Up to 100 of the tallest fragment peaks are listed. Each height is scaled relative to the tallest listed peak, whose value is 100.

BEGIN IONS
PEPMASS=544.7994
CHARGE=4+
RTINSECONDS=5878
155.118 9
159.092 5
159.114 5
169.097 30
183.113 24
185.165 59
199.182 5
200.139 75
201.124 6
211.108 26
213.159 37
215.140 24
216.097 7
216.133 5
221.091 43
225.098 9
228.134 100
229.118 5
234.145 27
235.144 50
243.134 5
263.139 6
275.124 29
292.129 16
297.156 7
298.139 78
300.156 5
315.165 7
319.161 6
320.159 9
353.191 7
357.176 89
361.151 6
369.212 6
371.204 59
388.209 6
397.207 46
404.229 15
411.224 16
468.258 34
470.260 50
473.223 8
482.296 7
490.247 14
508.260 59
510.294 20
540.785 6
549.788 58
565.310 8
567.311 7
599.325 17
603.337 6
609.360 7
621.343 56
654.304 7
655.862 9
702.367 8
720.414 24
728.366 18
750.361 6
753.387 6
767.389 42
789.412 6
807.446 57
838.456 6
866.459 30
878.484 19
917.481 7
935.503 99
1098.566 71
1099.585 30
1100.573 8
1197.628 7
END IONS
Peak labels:
y2 234.15
y3 371.20
y4 508.26
y5 621.34
y6 720.41
y7 807.45
y7++ 404.23
y8 878.48
y9 935.50
y9++ 468.26
y10 1098.57
y10++ 549.79
y11 1197.63
y11++ 599.33
y12++ 655.86
b2 228.13
b3 357.18
b4 470.26
b5 567.31
b7 767.39
b8 866.46
y2-H2O 216.13
y3-H2O 353.19
y4-H2O 490.25
y5-H2O 603.34
y10-H2O++ 540.79
b2-NH3 211.11
b7-NH3 750.36
a2 200.14
int(PA) 169.10
int(VL-CO) 185.17
int(EV-CO) 201.12
int(VL) 213.16
int(LE-CO) 215.14
int(GAS) 216.10
int(YG) 221.09
int(HS) 225.10
int(EV) 229.12
int(VY-CO) 235.14
int(LE) 243.13
int(VY) 263.14
int(HH) 275.12
int(YGA) 292.13
int(PAE) 298.14
int(AEV) 300.16
int(GASV) 315.17
int(VYG) 320.16
int(IHH) 388.21
int(PAEV) 397.21
int(EIPA) 411.22
int(PAEVL) 510.29
int(PAEVLV) 609.36
Candidates:
* NLEIPAEVLVYGASVIHHSK (almost certain)
Theoretical neutral mass: 2175.1688 Da
Error: -0.1 ppm
Intensity explained: 89%
From protein: U32 family peptidase (IGS65_004265, A0AAX1K5F0)
Protein positions: 154-173
Protein's organism: Streptococcus mutans

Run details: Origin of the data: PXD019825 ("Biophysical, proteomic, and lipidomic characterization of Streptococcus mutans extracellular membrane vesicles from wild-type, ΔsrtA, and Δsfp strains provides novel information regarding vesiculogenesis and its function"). The sample derives from Streptococcus mutans serotype C. Proteolysis: trypsin. Recorded on Q Exactive HF.